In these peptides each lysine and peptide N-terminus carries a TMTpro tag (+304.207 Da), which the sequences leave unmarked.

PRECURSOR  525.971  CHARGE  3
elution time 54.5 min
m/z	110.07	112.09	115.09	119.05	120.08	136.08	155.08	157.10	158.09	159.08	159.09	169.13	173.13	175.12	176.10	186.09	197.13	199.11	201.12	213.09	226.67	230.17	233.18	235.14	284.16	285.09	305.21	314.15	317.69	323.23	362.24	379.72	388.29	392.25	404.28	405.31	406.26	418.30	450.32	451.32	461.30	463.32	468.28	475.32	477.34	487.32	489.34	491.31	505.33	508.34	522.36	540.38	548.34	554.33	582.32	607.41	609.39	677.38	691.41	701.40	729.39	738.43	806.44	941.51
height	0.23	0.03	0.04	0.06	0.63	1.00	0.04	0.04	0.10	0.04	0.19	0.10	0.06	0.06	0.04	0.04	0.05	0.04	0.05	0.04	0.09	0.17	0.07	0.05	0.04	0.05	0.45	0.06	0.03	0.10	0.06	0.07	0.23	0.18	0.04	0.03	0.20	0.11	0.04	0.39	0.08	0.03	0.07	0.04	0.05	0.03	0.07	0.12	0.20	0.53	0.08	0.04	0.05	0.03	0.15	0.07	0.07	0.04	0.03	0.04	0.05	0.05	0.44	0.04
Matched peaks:
m/z 136.08: immonium Y
m/z 508.34: y2
m/z 305.21: intact tag
m/z 806.44: b4
m/z 451.32: y1
m/z 505.33: b2
m/z 406.26: b1
m/z 159.09: immonium W
m/z 491.31: y2-NH3
m/z 607.41: y3
m/z 477.34: a2
m/z 157.10: internal-VG
m/z 487.32: b2-H2O
m/z 691.41: b3
Candidate: TVWDYVGK (prob. 99%)
Elemental formula: C62[13C]14H116N12[15N]4O19; Monoisotopic mass: 1574.8954 Da; Bond coverage: 7 of 7; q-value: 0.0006; Source protein: Death-inducer obliterator 1 (DIDO1, Q9BTC0); Taxon: Homo sapiens; Measured neutral mass: 1574.891 Da; Order not shown by the fragments: none

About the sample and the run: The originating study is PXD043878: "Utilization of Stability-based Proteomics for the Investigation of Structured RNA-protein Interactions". Source organism: Homo sapiens. Sample details: strain: LNCaP; material: nuclear lysate. Protease used: trypsin. MS instrument: Orbitrap Exploris 480 | fragmentation: HCD.